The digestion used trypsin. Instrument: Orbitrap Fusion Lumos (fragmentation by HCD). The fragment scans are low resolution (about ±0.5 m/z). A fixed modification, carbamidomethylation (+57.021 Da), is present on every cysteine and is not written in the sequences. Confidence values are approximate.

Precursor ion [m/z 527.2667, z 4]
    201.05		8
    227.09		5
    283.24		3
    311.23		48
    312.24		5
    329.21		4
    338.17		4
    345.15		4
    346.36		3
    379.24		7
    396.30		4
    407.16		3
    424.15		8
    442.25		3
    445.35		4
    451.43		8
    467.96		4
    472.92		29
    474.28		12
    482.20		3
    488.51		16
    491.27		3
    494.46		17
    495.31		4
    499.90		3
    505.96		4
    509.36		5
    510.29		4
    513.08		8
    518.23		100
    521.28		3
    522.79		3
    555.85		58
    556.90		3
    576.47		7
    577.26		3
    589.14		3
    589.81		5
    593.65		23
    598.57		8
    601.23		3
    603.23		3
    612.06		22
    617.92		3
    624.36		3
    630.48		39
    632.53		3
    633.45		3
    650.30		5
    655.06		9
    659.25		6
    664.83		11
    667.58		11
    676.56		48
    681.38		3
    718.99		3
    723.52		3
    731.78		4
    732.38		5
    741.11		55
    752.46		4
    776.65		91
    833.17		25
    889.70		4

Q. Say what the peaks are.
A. y3+ at 345.15 | y4+ at 474.28 | y5+ at 589.14 | y6+ at 752.46 | y9++ at 576.47 | y10++ at 612.06 | y11++ at 676.56 | y11+++ at 451.43 | y12++ at 741.11 | y12+++ at 494.46 | y13++ at 776.65 | y13+++ at 518.23 | y14++ at 833.17 | y14+++ at 555.85 | y15+++ at 593.65 | b2+ at 201.05 | b3+ at 329.21 | b4+ at 442.25 | y11-H2O++ at 667.58 | y12-H2O+++ at 488.51 | b3-H2O+ at 311.23

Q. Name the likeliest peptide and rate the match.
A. EAQLLAEEADRKYDEVAR, 99%

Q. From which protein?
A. Tropomyosin isoforms a/b/d/f (lev-11, Q22866), residues 150 to 167.